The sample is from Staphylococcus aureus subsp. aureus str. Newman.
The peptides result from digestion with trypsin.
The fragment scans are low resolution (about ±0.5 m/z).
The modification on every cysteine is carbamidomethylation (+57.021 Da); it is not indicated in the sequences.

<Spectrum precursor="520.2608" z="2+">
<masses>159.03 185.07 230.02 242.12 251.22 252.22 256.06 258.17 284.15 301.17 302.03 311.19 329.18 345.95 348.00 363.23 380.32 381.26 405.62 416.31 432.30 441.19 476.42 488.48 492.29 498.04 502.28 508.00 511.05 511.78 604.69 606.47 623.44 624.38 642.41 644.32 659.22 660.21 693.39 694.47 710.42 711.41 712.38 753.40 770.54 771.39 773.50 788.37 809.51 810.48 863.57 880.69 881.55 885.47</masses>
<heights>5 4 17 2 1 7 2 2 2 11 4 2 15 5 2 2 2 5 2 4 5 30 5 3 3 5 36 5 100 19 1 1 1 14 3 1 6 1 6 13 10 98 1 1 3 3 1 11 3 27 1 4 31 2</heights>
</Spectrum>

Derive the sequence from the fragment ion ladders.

The precursor ion (m/z 520.2608, charge 2+) has a neutral mass of 1038.507 Da.

The y ladder begins at 19.018 (water plus a proton) and is read from the C-terminus:
y 252.22: +233.20 = unidentified residues
y 381.26: +129.04 = E
y 624.38: +243.12 = maybe D + K/Q, or E + N, or G + W, or R + S; order not shown
y 711.41: +87.03 = S
y 810.48: +99.07 = V
y 881.55: +71.07 = A
Step from the final y ion to the whole peptide (MH+): 157.96 = maybe A + S, or G + T; order not shown

The b series goes from the N-terminus, and its starting value is a proton (1.007):
b2 159.03: +158.02 = maybe A + S, or G + T; order not shown
b3 230.02: +70.99 = A
b4 329.18: +99.16 = V
b5 416.31: +87.13 = S
b7 659.22: +242.91 = maybe D + K/Q, or E + N, or G + W, or R + S; order not shown
b8 788.37: +129.15 = E
b9 885.47: +97.10 = P
Subtracting water and the last b ion from MH+: 136.03 = unidentified residues

That gives (158.02 Da)AVS(242.91 Da)EP(136.03 Da); these steps do not settle the rest.

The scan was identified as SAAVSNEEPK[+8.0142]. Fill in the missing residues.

The gap of 158.02 is SA, calculated 158.069.
The gap of 242.91 is NE, calculated 243.086.
The gap of 136.03 is K[+8.0142], calculated 136.109.
Whole peptide: calculated 1038.507 Da, measured 1038.507.

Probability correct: 0.99
Identified fragments:
511.05 parent-H2O(2+)
711.41 y(6)
502.28 a(6)
881.55 y(8)
441.19 y(8)(2+)
810.48 y(7)
230.02 b(3)
329.18 b(4)
624.38 y(5)
788.37 b(8)
301.17 a(4)
252.22 y(2)
659.22 b(7)
693.39 y(6)-H2O
159.03 b(2)
432.30 y(8)-H2O(2+)
381.26 y(3)
416.31 b(5)
492.29 y(4)-H2O
771.39 b(8)-NH3
642.41 b(7)-NH3
363.23 y(3)-H2O
885.47 b(9)
660.21 b(7) isotope
712.38 y(6) isotope